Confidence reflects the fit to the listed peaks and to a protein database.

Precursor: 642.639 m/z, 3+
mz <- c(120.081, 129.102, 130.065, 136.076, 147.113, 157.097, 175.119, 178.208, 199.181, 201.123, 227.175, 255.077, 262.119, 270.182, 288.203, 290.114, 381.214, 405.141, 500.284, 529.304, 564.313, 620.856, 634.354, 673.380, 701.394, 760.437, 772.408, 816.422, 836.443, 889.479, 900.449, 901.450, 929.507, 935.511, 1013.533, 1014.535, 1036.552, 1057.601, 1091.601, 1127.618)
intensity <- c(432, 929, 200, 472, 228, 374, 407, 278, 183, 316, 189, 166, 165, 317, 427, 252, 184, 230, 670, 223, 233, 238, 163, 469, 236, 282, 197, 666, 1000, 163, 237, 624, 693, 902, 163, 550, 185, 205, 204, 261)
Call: SW[+15.9949]DISDDGVVYTFHLR
Estimated confidence: almost certain, 99%
Other candidates: -
Calculated monoisotopic mass: 1924.8955 Da
Intensity explained: 35%
Bond coverage: 8 of 15
Order not shown by the fragments: S1-W2, I4-D7, G8-V9, T12-H14
Annotated peaks:
ion	m/z
imm. F	120.081
imm. Y	136.076
y1	175.119
a2	262.119
y2	288.203
b2	290.114
b3	405.141
y5	673.380
y6	836.443
y7	935.511
y9	1091.601

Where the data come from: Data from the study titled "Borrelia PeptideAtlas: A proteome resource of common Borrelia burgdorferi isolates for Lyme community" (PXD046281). Organism(s): Borreliella burgdorferi. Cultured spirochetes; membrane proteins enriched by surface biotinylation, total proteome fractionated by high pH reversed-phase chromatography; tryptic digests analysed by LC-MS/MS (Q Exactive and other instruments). Experimental condition: run type: fraction series; strain: B31-5A4; extract: total proteome, high pH reversed-phase fractionation; fraction: fraction 4.